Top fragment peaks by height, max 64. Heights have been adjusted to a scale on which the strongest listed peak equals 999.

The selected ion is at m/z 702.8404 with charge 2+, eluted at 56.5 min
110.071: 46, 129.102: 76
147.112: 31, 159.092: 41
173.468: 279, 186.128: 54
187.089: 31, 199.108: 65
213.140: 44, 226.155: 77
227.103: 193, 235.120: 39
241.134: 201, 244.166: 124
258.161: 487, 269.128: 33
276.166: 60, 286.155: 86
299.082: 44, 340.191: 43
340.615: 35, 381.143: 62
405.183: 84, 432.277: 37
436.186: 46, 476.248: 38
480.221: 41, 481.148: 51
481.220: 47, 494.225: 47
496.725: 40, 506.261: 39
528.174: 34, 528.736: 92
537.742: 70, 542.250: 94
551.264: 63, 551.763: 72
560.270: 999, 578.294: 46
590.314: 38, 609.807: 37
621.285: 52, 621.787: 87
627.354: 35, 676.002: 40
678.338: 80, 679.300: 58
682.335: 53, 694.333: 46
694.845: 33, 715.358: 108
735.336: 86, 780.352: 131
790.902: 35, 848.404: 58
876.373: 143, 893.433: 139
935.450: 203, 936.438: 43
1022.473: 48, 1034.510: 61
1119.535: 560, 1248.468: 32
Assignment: WVPEITHHC(+58.01)PK - 99%
Theoretical neutral mass: 1403.6656 Da
Share of listed intensity explained: 59%
Cleavages seen: 9 of 10
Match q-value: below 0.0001
Source protein: Cell division control protein 42 homolog (CDC42, P60953)
Taxon: Homo sapiens
Precursor neutral mass: 1403.666 Da
Peak annotations:
- imm H, 110.071
- y1-H2O, 129.102
- y1, 147.112
- imm W, 159.092
- int PE-CO, 199.108
- y2-H2O, 226.155
- int PE, 227.103
- y2, 244.166
- a2, 258.161
- b2, 286.155
- int HC(+58.01), 299.082
- int PEI, 340.191
- y3, 405.183
- y9-H2O^2, 551.264
- y9-NH3^2, 551.763
- y9^2, 560.270
- int PEITH, 578.294
- y10^2, 609.807
- y5, 679.300
- precursor-NH3^2, 694.333
- int PEITHH, 715.358
- y6, 780.352
- y7, 893.433
- y8, 1022.473
- y9, 1119.535

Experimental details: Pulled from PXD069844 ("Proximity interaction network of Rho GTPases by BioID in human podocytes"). The sample was prepared from Homo sapiens. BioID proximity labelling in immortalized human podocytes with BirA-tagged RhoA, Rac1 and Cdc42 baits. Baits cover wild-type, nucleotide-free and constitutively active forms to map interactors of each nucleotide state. Protein digestion was performed with trypsin. Instrument of acquisition: Orbitrap Fusion.